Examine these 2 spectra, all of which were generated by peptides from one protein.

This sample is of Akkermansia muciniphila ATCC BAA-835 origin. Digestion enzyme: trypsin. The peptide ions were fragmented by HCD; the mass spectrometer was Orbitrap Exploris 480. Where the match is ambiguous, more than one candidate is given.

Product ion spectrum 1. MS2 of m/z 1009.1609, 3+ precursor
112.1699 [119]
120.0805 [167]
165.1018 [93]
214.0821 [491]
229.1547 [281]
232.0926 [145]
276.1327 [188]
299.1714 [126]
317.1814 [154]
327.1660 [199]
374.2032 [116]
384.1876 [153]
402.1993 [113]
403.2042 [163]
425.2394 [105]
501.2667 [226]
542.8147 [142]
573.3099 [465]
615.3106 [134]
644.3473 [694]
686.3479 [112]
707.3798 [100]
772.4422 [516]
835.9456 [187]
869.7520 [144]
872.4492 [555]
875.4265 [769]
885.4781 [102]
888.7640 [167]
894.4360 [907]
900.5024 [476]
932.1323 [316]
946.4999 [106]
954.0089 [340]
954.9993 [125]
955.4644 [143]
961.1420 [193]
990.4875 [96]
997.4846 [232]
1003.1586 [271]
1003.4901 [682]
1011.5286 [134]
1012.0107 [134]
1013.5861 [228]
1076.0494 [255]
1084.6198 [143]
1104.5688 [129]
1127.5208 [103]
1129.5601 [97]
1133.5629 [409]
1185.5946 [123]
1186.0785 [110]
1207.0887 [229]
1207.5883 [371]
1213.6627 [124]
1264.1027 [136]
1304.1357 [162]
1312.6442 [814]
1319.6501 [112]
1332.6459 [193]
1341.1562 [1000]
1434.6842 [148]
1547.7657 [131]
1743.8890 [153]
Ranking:
1. GSSLGPNFDEDHVKEAEEALQKAGINNR (0.99)
Ion assignments: 120.0805 is Imm-F; 214.0821 is b3-18; 232.0926 is b3; 327.1660 is b4-18; 374.2032 is a5; 384.1876 is b5-18; 402.1993 is b5; 403.2042 is y3; 542.8147 is y10^2; 573.3099 is y5; 644.3473 is y6; 707.3798 is y13^2; 772.4422 is y7; 835.9456 is y15^2; 885.4781 is y16^2; 900.5024 is y8; 932.1323 is y25^3; 954.0089 is y17^2; 961.1420 is y26^3; 1003.1586 is precursor-18^3; 1003.4901 is precursor-17^3; 1011.5286 is y18^2; 1013.5861 is y9; 1076.0494 is y19^2; 1084.6198 is y10; 1127.5208 is b21^2; 1133.5629 is y20^2; 1207.0887 is y21^2; 1207.5883 is y21^2 13C; 1213.6627 is y11; 1264.1027 is y22^2; 1304.1357 is y23-17^2; 1312.6442 is y23^2; 1332.6459 is y24-17^2; 1341.1562 is y24^2
Apparently also in the isolation window: FQPVLDSQSAFLANPQEK, 2+, precursor 1010.01. Ions: 276.1327 is b2; 501.2667 is y4; 615.3106 is y5; 686.3479 is y6; 946.4999 is y8; 1104.5688 is y10; 1434.6842 is y13; 1547.7657 is y14; 1743.8890 is y16

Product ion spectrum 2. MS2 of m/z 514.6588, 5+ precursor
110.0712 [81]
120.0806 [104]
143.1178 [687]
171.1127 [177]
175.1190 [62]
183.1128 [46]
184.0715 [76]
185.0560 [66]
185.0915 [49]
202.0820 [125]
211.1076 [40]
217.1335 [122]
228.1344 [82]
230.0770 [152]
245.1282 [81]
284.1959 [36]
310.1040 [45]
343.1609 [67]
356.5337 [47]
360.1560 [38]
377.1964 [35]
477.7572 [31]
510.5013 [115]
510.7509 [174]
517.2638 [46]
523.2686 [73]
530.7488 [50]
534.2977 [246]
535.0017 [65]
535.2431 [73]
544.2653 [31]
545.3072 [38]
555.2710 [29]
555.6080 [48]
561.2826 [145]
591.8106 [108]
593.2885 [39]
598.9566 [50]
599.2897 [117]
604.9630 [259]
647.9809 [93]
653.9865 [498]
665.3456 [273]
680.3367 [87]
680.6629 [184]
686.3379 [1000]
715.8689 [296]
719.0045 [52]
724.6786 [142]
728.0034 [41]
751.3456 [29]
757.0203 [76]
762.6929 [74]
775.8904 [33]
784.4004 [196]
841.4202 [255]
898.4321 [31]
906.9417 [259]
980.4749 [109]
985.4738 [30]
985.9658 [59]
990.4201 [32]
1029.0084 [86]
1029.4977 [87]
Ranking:
1. GLINDPFMNHTFDINRGLHMAR (0.99)
Ion assignments: 110.0712 is Imm-H; 120.0806 is Imm-F; 143.1178 is a2; 171.1127 is b2; 175.1190 is y1; 202.0820 is int(ND-28); 217.1335 is int(PF-28); 228.1344 is int(IN); 230.0770 is int(ND); 245.1282 is int(PF); 284.1959 is b3; 343.1609 is int(IND); 356.5337 is y9^3; 360.1560 is int(DPF); 377.1964 is y3; 477.7572 is y8^2; 523.2686 is y13^3; 534.2977 is y9^2; 561.2826 is y14^3; 591.8106 is y10^2; 593.2885 is b6-17; 604.9630 is y15^3; 653.9865 is y16^3; 665.3456 is y11^2; 686.3379 is y17^3; 715.8689 is y12^2; 724.6786 is y18^3; 762.6929 is y19^3; 775.8904 is y13-17^2; 784.4004 is y13^2; 841.4202 is y14^2; 898.4321 is y15-17^2; 906.9417 is y15^2; 980.4749 is y16^2; 1029.0084 is y17^2

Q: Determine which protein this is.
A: Phospho-2-dehydro-3-deoxyheptonate aldolase (Amuc_0744, B2UQ45).

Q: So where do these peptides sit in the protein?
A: GLINDPFMNHTFDINRGLHMAR (107-128), GSSLGPNFDEDHVKEAEEALQKAGINNR (236-263).

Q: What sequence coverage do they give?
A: A total of 50 of 355 residues (14%).